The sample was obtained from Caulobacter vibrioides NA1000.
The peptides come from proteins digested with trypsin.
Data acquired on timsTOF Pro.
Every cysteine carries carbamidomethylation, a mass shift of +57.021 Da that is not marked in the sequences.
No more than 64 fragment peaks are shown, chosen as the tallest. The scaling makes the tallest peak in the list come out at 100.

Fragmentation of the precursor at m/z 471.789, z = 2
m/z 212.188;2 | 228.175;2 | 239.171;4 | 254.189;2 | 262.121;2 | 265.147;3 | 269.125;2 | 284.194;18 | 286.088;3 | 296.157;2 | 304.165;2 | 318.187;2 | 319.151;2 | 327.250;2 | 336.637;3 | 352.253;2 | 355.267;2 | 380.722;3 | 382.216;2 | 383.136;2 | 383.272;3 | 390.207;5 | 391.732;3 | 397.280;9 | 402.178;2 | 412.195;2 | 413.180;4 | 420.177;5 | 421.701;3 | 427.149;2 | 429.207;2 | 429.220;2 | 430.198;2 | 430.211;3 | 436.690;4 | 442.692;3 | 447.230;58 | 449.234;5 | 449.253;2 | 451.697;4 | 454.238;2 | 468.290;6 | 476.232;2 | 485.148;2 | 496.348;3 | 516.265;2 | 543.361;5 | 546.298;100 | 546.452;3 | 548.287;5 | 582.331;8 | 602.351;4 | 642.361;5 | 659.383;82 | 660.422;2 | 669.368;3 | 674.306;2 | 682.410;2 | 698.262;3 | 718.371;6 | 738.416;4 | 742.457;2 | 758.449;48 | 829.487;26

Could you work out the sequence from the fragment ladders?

The precursor sits at m/z 471.789 with charge 2+, so the neutral mass is 941.563 Da.

y series (read from the C-terminus; start 19.018, water plus a proton):
y(n) 390.207: +371.189 = an unassigned stretch
y(n) 447.230: +57.023 = G
y(n) 546.298: +99.068 = V
y(n) 659.383: +113.085 = L/I
y(n) 758.449: +99.066 = V
y(n) 829.487: +71.038 = A
MH+ - last y ion: 113.08 = L/I

b ions read from the N-terminal end; the starting point is a proton (1.007):
b(n) 284.194: +283.187 = an unassigned stretch
b(n) 397.280: +113.086 = L/I
b(n) 496.348: +99.068 = V

The steps fix LAVLVG<371.189>, where a mass stands for residues that they leave open. L is written for L/I.

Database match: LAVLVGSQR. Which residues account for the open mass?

371.189 = SQR (calculated 371.192)
Its calculated mass is 941.566 Da, and the precursor gives 941.563.

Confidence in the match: 99%
Identified fragments:
284.19  b3
390.21  y3
397.28  b4
429.22  y4-H2O
447.23  y4
496.35  b5
546.30  y5
642.36  y6-NH3
659.38  y6
758.45  y7
829.49  y8